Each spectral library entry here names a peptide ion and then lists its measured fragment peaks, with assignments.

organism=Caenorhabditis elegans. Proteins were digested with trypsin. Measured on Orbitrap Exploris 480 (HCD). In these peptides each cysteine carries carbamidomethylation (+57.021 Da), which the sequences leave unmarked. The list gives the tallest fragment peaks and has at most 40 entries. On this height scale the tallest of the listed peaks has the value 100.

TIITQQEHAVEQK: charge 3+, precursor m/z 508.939
[120.080, 3.0%]
[129.102, 12.1%] (y1-18)
[130.085, 4.7%] (y1-17)
[142.122, 3.4%]
[143.117, 5.1%]
[147.112, 10.9%] (y1)
[187.143, 100.0%] (a2)
[199.180, 2.7%]
[215.138, 22.5%] (b2)
[230.113, 4.9%] (internal TQ)
[246.126, 4.3%]
[248.160, 3.5%]
[257.161, 3.7%] (y2-18)
[258.144, 4.9%] (y2-17)
[275.168, 5.1%] (y2)
[325.187, 2.8%]
[386.204, 3.3%] (y3-18)
[404.212, 5.0%] (y3)
[466.277, 3.5%]
[503.281, 3.7%] (y4)
[539.764, 6.5%] (y9-18^2)
[540.259, 8.5%] (y9-17^2)
[548.772, 3.4%] (y9^2)
[559.300, 4.3%]
[574.318, 5.0%] (y5)
[590.786, 2.7%] (y10-17^2)
[599.294, 24.7%] (y10^2)
[600.289, 4.5%]
[646.836, 3.8%] (y11-18^2)
[655.835, 22.3%] (y11^2)
[711.381, 7.0%] (y6)
[769.431, 4.5%]
[794.379, 2.6%]
[840.426, 6.0%]
[905.396, 5.7%]
[907.464, 3.3%]
[923.429, 2.8%]
[951.462, 3.4%]
[968.474, 8.5%] (y8)
[1036.513, 3.9%]
Assignment confidence: 99%

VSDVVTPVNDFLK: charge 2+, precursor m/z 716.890
[120.080, 15.7%] (immonium F)
[126.840, 10.6%]
[129.101, 17.1%] (y1-18)
[130.086, 10.2%] (y1-17)
[136.076, 11.3%]
[147.112, 21.9%] (y1)
[183.148, 26.4%]
[187.107, 30.0%] (b2)
[211.144, 19.1%]
[284.122, 20.5%] (b3-18)
[302.133, 100.0%] (b3)
[373.207, 46.2%] (a4)
[401.201, 48.2%] (b4)
[407.261, 10.9%] (y3)
[452.260, 15.8%]
[484.238, 10.3%]
[494.876, 11.6%]
[502.248, 12.5%]
[522.292, 12.8%] (y4)
[545.272, 13.4%]
[548.678, 11.4%]
[557.940, 12.1%]
[584.806, 15.3%]
[636.334, 15.2%] (y5)
[801.161, 16.3%]
[832.450, 94.6%] (y7)
[933.500, 93.8%] (y8)
[1009.646, 12.1%]
[1032.562, 71.1%] (y9)
Assignment confidence: 99%

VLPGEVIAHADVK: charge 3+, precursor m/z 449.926
[120.080, 21.9%]
[127.086, 8.5%] (internal PG-28)
[129.102, 26.3%] (y1-18)
[130.085, 11.1%] (y1-17)
[147.112, 24.2%] (y1)
[155.081, 23.6%] (internal PG)
[157.133, 15.9%]
[177.102, 6.5%]
[185.164, 100.0%] (a2)
[187.143, 12.3%]
[201.122, 5.2%]
[213.159, 27.1%] (b2)
[221.128, 28.5%]
[246.180, 55.3%] (y2)
[256.129, 5.2%]
[284.123, 30.3%] (internal PGE)
[310.172, 4.9%]
[324.129, 5.2%] (internal HAD)
[352.690, 5.5%]
[355.198, 12.0%]
[379.206, 37.7%] (y11^3)
[383.190, 23.1%] (internal PGEV)
[395.165, 8.7%] (internal AHAD)
[432.246, 9.4%] (y4)
[445.719, 45.9%]
[496.272, 6.8%] (b5)
[508.250, 5.8%]
[519.781, 10.9%] (y10^2)
[522.304, 5.4%]
[567.312, 6.0%] (internal PGEVIA)
[568.305, 30.2%] (y11^2)
[607.321, 8.3%]
[640.339, 25.0%] (y6)
[651.341, 25.4%]
[753.422, 24.2%] (y7)
[793.378, 11.6%]
[852.497, 10.9%] (y8)
[890.433, 19.9%]
[981.536, 5.9%] (y9)
[1038.541, 15.7%] (y10)
Assignment confidence: 99%

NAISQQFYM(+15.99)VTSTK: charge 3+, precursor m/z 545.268
[120.080, 100.0%] (immonium F)
[129.102, 25.9%] (y1-18)
[136.075, 68.0%] (immonium Y)
[139.049, 22.5%]
[147.112, 20.8%] (y1)
[156.076, 54.0%]
[158.092, 67.4%] (a2)
[175.118, 38.1%]
[181.096, 22.1%]
[186.086, 47.1%] (b2)
[201.122, 13.4%] (internal IS)
[204.133, 31.9%]
[216.096, 20.3%] (internal SQ)
[245.094, 16.2%]
[299.170, 39.3%] (b3)
[319.161, 12.6%]
[335.192, 21.3%] (y3)
[344.167, 27.8%]
[436.237, 25.4%] (y4)
[476.282, 13.2%]
[489.245, 47.6%]
[513.298, 21.0%]
[513.793, 37.7%]
[519.275, 14.6%]
[528.292, 15.4%]
[535.307, 23.7%] (y5)
[536.783, 12.8%]
[547.315, 13.1%]
[618.344, 20.7%] (y6-64)
[631.366, 13.9%]
[632.361, 14.6%]
[642.313, 23.6%] (b6)
[682.337, 31.2%] (y6)
[781.408, 25.4%] (y7-64)
[845.391, 34.1%] (y7)
[846.445, 13.0%]
[880.431, 18.4%]
[929.477, 11.8%]
[933.400, 33.1%]
[992.477, 18.4%] (y8)
Assignment confidence: 99%

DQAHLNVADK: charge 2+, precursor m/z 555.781
[129.101, 54.5%] (y1-18)
[130.086, 45.3%] (y1-17)
[133.042, 17.4%]
[133.061, 34.0%]
[147.112, 57.5%] (y1)
[178.063, 81.5%]
[226.119, 16.6%]
[227.065, 16.0%] (b2-17)
[244.092, 70.3%] (b2)
[262.140, 45.0%] (y2)
[297.117, 14.6%] (b3-18)
[321.066, 23.0%]
[333.175, 40.7%] (y3)
[398.718, 36.7%] (y7^2)
[399.225, 23.1%]
[434.237, 34.4%] (y8^2)
[452.183, 39.6%] (b4)
[472.192, 15.3%]
[473.197, 17.2%]
[487.190, 18.6%]
[497.743, 16.9%]
[538.264, 14.7%]
[546.279, 24.7%] (y5)
[547.263, 31.6%] (precursor-17^2)
[565.269, 19.1%] (b5)
[644.359, 18.9%]
[650.314, 19.6%]
[659.374, 70.6%] (y6)
[679.314, 46.5%] (b6)
[729.816, 15.4%]
[731.390, 25.4%]
[778.376, 20.4%] (b7)
[790.374, 100.0%]
[791.368, 26.4%]
[796.424, 64.4%] (y7)
[807.426, 17.1%]
[849.422, 30.1%] (b8)
[867.459, 42.0%] (y8)
[872.125, 14.9%]
[965.453, 19.1%]
Assignment confidence: 99%